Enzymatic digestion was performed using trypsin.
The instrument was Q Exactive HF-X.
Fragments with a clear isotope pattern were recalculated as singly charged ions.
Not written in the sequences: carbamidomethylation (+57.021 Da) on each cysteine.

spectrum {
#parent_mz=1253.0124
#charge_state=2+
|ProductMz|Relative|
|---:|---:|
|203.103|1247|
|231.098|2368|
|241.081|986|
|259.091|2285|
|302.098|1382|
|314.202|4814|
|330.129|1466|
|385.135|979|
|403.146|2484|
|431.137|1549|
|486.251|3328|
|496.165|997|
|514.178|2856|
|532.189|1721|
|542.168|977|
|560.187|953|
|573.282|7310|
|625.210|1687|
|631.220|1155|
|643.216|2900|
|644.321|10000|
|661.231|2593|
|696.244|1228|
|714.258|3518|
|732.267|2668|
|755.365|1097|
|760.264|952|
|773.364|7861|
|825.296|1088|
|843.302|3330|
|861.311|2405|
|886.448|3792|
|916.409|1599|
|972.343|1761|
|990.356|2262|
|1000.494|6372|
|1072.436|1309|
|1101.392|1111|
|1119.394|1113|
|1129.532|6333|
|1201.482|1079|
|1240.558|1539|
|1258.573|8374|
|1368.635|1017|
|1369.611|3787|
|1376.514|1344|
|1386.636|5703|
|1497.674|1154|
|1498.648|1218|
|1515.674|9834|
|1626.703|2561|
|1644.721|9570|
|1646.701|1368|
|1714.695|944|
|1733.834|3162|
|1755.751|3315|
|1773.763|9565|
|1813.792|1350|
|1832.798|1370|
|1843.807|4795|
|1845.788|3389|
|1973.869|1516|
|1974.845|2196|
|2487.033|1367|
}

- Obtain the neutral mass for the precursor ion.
  By the relation M = (m/z − 1.00728) × 2, M is 2504.010 Da.

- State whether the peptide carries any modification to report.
  Yes, the peptide is modified: a SILAC label on K22.

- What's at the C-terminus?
  It is lysine (K).

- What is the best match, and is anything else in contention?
  TEGDEEAEEEQEENLEASGDYK[Label:2H(4)]
ID confidence: confident

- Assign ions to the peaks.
  203.103 = a_2+, 231.098 = b_2+, 241.081 = int. EE-H2O, 259.091 = int. EE, 302.098 = int. EGD, 314.202 = y_2+, 330.129 = int. EEA, 385.135 = b_4-H2O+, 403.146 = b_4+, 486.251 = y_4+, 514.178 = b_5-H2O+, 532.189 = b_5+, 573.282 = y_5+, 643.216 = b_6-H2O+, 644.321 = y_6+, 661.231 = b_6+, 714.258 = b_7-H2O+, 732.267 = b_7+, 773.364 = y_7+, 843.302 = b_8-H2O+, 861.311 = b_8+, 886.448 = y_8+, 972.343 = b_9-H2O+, 990.356 = b_9+, 1000.494 = y_9+, 1101.392 = b_10-H2O+, 1119.394 = b_10+, 1129.532 = y_10+, 1240.558 = y_11-H2O+, 1258.573 = y_11+, 1368.635 = y_12-H2O+, 1369.611 = y_12-NH3+, 1386.636 = y_12+, 1497.674 = y_13-H2O+, 1498.648 = y_13-NH3+, 1515.674 = y_13+, 1626.703 = y_14-H2O+, 1644.721 = y_14+, 1755.751 = y_15-H2O+, 1773.763 = y_15+

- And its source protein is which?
  X-ray repair cross-complementing protein 6 (XRCC6, P12956), residues 10 to 31.

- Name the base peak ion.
  That peak, m/z 644.321, is y_6+: the last 6 residues (ASGDYK), charge 1+.

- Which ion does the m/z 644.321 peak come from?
  Assignment for m/z 644.321: y_6+, i.e. the last 6 residues (ASGDYK), charge 1+.